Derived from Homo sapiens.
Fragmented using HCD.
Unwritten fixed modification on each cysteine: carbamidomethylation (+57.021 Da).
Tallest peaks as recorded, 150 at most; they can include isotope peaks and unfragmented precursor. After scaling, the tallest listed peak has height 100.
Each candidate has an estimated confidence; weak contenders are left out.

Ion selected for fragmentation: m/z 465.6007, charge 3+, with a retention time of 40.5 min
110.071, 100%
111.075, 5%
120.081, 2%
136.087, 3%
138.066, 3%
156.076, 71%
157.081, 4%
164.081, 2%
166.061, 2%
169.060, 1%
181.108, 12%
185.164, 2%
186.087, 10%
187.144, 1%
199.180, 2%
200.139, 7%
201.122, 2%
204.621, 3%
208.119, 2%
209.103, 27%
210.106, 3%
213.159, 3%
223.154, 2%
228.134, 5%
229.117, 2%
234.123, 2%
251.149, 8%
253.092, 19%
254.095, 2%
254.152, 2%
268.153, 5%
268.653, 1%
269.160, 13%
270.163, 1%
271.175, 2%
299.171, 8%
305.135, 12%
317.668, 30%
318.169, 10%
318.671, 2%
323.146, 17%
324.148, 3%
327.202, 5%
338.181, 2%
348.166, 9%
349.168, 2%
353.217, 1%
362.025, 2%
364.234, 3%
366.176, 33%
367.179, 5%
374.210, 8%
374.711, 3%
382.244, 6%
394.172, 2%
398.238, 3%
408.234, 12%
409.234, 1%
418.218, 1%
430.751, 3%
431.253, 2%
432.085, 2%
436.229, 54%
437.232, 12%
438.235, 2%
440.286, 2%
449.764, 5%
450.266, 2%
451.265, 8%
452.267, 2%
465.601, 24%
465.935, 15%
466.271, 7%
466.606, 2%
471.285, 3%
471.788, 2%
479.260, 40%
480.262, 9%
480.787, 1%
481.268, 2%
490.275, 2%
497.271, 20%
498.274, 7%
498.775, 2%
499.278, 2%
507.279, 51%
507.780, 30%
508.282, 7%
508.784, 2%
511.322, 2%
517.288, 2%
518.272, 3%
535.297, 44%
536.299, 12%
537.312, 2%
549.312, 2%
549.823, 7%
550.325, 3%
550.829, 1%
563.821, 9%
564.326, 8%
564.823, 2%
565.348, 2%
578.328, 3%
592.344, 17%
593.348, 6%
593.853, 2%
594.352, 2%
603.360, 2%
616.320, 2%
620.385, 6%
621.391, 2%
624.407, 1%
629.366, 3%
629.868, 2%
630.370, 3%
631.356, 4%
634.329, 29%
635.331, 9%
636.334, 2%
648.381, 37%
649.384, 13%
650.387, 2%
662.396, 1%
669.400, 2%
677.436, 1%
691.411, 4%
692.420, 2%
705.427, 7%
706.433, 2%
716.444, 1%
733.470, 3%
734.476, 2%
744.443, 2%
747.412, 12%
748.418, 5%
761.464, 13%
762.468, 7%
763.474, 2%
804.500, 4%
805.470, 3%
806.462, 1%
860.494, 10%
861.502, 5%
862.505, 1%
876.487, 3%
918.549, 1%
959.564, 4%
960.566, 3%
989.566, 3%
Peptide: HANIVLLHDIIH
Match probability: 99%
Mods: none
Error: -2.0 ppm
Share of listed intensity explained: 87%
Bond coverage: 11 of 11
Residues the ladder does not order: none
What each peak is:
y1 156.076
y2 269.160
y3 382.244
y4 497.271
y5 634.329
y5^2 317.668
y6 747.412
y6^2 374.210
y7 860.494
y7^2 430.751
y8 959.564
y11^2 629.366
b2 209.103
b3 323.146
b4 436.229
b5 535.297
b5^2 268.153
b6 648.381
b7 761.464
b8^2 449.764
b9^2 507.279
b10^2 563.821
y1-18 138.066
y2-18 251.149
y3-18 364.234
y4-18 479.260
y5-18 616.320
y8-18^2 471.285
b3-18 305.135
b4-18 418.218
b5-18 517.288
b5-17 518.272
b6-18 630.370
b6-17 631.356
b7-17 744.443
a2 181.108
a4 408.234
a6 620.385
a7 733.470
p^3 465.601
internal IV-28 185.164
internal AN 186.087
internal NI-28 200.139
internal DI-28 201.122
internal IV 213.159
internal NI 228.134
internal DI 229.117
internal HD 253.092
internal ANI 299.171
internal NIV 327.202
internal LHD 366.176
internal ANIV 398.238
internal NIVL 440.286
imm(H) 110.071
imm(H)+i 111.075
y1+i 157.081
b2+i 210.106
internal HD+i 254.095
b5^2+i 268.653
y2+i 270.163
y5^2+i 318.169
y5^2+2i 318.671
b3+i 324.148
internal LHD+i 367.179
y6^2+i 374.711
a4+i 409.234
y7^2+i 431.253
b4+i 437.232
b4+2i 438.235
b8^2+i 450.266
p^3+i 465.935
p^3+2i 466.271
p^3+3i 466.606
y8-18^2+i 471.788
y4-18+i 480.262
y4-18+2i 481.268
y4+i 498.274
y4+2i 499.278
b9^2+i 507.780
b9^2+2i 508.282
b9^2+3i 508.784
b5+i 536.299
b10^2+i 564.326
b10^2+2i 564.823
a6+i 621.391
y11^2+i 629.868
y5+i 635.331
y5+2i 636.334
b6+i 649.384
b6+2i 650.387
a7+i 734.476
y6+i 748.418
b7+i 762.468
b7+2i 763.474
y7+i 861.502
y7+2i 862.505
y8+i 960.566